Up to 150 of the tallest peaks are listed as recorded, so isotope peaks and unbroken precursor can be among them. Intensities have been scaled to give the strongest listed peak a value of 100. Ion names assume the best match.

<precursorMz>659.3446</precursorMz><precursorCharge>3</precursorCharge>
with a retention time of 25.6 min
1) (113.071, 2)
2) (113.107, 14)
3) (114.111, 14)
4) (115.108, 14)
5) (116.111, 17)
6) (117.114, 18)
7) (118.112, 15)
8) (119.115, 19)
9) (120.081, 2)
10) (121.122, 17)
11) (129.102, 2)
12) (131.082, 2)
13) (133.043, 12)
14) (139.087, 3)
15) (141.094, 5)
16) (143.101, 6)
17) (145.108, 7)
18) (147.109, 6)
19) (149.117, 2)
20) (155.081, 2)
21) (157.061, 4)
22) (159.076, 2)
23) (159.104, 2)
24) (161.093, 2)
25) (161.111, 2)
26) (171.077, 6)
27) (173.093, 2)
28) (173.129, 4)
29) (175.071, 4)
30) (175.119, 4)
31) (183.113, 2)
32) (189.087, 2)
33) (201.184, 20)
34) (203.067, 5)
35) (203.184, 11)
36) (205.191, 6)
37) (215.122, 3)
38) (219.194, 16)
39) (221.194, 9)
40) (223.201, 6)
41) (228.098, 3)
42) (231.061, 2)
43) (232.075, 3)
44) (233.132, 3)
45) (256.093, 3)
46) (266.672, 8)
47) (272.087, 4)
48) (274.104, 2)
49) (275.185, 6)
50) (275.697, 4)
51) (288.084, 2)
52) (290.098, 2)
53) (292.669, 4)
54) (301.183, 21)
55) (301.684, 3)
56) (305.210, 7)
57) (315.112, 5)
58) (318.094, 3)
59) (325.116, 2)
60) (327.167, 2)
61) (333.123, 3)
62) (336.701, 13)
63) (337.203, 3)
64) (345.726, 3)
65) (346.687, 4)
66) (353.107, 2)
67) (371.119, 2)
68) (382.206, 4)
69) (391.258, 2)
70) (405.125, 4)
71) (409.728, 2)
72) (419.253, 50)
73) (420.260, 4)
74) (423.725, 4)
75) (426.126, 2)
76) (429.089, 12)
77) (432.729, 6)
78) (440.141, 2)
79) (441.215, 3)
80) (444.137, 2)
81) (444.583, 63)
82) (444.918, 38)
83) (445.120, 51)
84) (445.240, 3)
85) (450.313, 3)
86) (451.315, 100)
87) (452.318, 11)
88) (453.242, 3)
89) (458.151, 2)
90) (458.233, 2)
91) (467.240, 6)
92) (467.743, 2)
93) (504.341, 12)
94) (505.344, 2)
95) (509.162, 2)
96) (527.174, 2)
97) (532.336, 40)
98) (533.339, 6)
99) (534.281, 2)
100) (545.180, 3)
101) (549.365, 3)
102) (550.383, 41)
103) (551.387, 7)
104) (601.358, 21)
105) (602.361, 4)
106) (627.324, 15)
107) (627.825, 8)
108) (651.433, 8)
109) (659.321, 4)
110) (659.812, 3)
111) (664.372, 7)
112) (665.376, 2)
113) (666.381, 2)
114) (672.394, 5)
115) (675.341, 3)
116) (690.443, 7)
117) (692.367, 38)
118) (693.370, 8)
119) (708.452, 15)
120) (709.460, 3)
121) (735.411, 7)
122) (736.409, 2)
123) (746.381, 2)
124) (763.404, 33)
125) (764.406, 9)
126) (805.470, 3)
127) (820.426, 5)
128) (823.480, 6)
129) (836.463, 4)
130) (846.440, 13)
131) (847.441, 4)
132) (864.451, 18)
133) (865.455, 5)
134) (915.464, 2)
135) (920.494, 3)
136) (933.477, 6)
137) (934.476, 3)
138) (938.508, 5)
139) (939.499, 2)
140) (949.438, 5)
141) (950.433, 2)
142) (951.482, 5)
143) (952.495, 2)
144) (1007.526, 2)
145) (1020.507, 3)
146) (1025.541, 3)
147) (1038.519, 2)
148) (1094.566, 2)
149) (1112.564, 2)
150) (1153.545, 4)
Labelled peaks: 451.315 = y1; 550.383 = y2; 275.697 = y2^2; 651.433 = y3; 708.452 = y4; 823.480 = y5; 938.508 = y6; 1025.541 = y7; 1112.564 = y8; 419.253 = b1; 532.336 = b2; 692.367 = b3; 763.404 = b4; 864.451 = b5; 951.482 = b6; 1038.519 = b7; 1153.545 = b8; 690.443 = y4-H2O; 345.726 = y4-H2O^2; 805.470 = y5-H2O; 920.494 = y6-H2O; 1007.526 = y7-H2O; 1094.566 = y8-H2O; 675.341 = b3-NH3; 746.381 = b4-NH3; 846.440 = b5-H2O; 933.477 = b6-H2O; 1020.507 = b7-H2O; 391.258 = a1; 504.341 = a2; 664.372 = a3; 735.411 = a4; 836.463 = a5; 131.082 = internal GT-CO; 155.081 = internal AT-H2O; 157.061 = internal SS-H2O; 159.076 = internal GT; 161.093 = internal TS-CO; 171.077 = internal TS-H2O; 173.093 = internal AT; 175.071 = internal SS; 189.087 = internal TS; 203.067 = internal SD; 231.061 = internal DD; 232.075 = internal C(+57.02)A; 256.093 = internal DGT-H2O; 272.087 = internal SSD-H2O; 274.104 = internal DGT; 288.084 = internal DDG; 290.098 = internal SSD; 315.112 = internal C(+57.02)AT-H2O; 318.094 = internal SDD; 333.123 = internal C(+57.02)AT; 405.125 = internal SSDD; 133.043 = C(cam) immonium; 305.210 = cleaved tag; 113.107 = reporter; 114.111 = reporter; 115.108 = reporter; 116.111 = reporter; 117.114 = reporter; 118.112 = reporter; 119.115 = reporter; 121.122 = reporter; 420.260 = b1 13C; 452.318 = y1 13C; 505.344 = a2 13C; 533.339 = b2 13C; 551.387 = y2 13C; 665.376 = a3 13C; 693.370 = b3 13C; 709.460 = y4 13C; 736.409 = a4 13C; 764.406 = b4 13C; 847.441 = b5-H2O 13C; 865.455 = b5 13C; 934.476 = b6-H2O 13C; 939.499 = y6 13C; 952.495 = b6 13C
Candidate peptides: {"(+304.21)-NLC(+57.02)ATSSDDGTVK(+304.21)": "99%"}
PTMs: an iTRAQ 8-plex tag on the N-terminus, carbamidomethylation on C3 and an iTRAQ 8-plex tag on K13
Molecular formula: C67[13C]14H138N22[15N]2O30S
Theoretical neutral mass: 1975.0142 Da
Precursor error: -1.1 ppm
Bond coverage: 12 of 12
Protein: Gem-associated protein 5 (Gemin5, D3ZGD0)
Location: 80-92
Specificity: one end was not made by the enzyme
Residues the ladder does not order: none

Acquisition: The sample under study is from Rattus rattus. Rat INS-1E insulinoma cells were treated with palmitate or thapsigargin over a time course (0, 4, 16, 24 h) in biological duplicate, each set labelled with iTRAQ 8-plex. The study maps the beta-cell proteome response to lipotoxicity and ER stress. Protease: trypsin. Instrument: LTQ Orbitrap Velos; fragmentation: HCD.